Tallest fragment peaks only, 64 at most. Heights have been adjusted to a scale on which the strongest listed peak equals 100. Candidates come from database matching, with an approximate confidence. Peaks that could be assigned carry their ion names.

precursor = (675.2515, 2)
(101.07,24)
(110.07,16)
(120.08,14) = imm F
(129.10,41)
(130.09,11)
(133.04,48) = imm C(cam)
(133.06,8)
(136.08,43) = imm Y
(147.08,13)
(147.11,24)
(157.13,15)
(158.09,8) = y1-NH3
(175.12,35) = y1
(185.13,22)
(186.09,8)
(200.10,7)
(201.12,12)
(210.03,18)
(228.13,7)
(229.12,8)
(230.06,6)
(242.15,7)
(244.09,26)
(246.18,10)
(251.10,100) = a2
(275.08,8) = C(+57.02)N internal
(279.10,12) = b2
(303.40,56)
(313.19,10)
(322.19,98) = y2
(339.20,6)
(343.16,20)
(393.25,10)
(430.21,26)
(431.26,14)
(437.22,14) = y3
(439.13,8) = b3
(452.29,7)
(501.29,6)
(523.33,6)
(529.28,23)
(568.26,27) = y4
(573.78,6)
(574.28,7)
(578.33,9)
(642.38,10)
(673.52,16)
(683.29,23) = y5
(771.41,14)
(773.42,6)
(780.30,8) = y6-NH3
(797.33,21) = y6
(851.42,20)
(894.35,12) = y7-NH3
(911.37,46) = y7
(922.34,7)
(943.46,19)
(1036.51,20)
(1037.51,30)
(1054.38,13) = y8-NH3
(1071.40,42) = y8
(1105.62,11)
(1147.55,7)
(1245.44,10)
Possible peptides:
1. DYC(+57.02)NNDMDFR (99%)
Theoretical neutral mass: 1348.4812 Da
Precursor mass error: +5.3 ppm
Backbone bonds with an ion: 8 of 9
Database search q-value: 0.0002
Protein: Mitochondrial inner membrane protease ATP23 (Dmel\CG5131, Q9VJD0)
Observed mass: 1348.488 Da
Specificity: one end was not made by the enzyme

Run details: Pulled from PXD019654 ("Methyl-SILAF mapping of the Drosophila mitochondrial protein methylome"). The biological source of the sample is Drosophila melanogaster. Peptides were generated by digestion with trypsin. Fragmentation type: HCD.